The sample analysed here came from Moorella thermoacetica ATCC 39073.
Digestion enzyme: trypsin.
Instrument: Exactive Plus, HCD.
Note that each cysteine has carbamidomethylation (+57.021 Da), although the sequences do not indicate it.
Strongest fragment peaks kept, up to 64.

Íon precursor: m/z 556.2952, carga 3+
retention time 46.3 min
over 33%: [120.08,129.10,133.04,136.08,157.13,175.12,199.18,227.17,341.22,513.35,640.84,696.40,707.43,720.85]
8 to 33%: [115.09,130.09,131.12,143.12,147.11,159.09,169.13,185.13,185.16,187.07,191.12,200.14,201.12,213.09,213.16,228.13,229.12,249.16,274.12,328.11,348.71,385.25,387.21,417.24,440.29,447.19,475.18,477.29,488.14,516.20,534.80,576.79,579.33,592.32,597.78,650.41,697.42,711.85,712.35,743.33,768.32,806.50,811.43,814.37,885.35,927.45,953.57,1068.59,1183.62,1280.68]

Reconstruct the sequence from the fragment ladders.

A neutral mass of 1665.864 Da follows from the precursor at m/z 556.2952 with charge 3+.

From the C-terminus, the y series, with water plus one proton (19.018) as its origin:
y1 147.11: +128.09 = K
y 513.35: +366.24 = a gap that this step does not resolve
y 650.41: +137.06 = H
y 707.43: +57.02 = G
y 806.50: +99.07 = V
y 953.57: +147.07 = F
y 1068.59: +115.02 = D
y 1183.62: +115.03 = D
y 1280.68: +97.06 = P
Last y ion to MH+: 386.19 = a gap that this step does not resolve

b ladder, read from the N-terminal end, beginning with a proton (1.007):
b2 227.17: +226.16 = a mass that would fit L/I + L/I
b3 387.21: +160.04 = C(+57.02)

From these steps alone: [gap 226.16]CPDDFVGH[gap 366.24]K.

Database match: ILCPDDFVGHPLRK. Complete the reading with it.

226.16 = IL (calculated 226.168)
366.24 = PLR (calculated 366.238)
The whole peptide comes to 1665.866 Da, against 1665.864 measured.

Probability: 99%
Peaks accounted for: {"120.08": "immonium F", "129.10": "y1-H2O", "130.09": "y1-NH3", "133.04": "immonium C(cam)", "147.11": "y1", "199.18": "a2", "200.14": "y3-NH3²⁺", "213.09": "int. PD", "227.17": "b2", "274.12": "int. LC", "328.11": "int. PDD", "387.21": "b3", "475.18": "int. PDDF", "477.29": "y8²⁺", "488.14": "int. CPDD", "513.35": "y4", "534.80": "y9²⁺", "592.32": "y10²⁺", "640.84": "y11²⁺", "650.41": "y5", "707.43": "y6", "711.85": "y12-H2O²⁺", "712.35": "y12-NH3²⁺", "720.85": "y12²⁺", "806.50": "y7", "953.57": "y8", "1068.59": "y9", "1183.62": "y10", "1280.68": "y11"}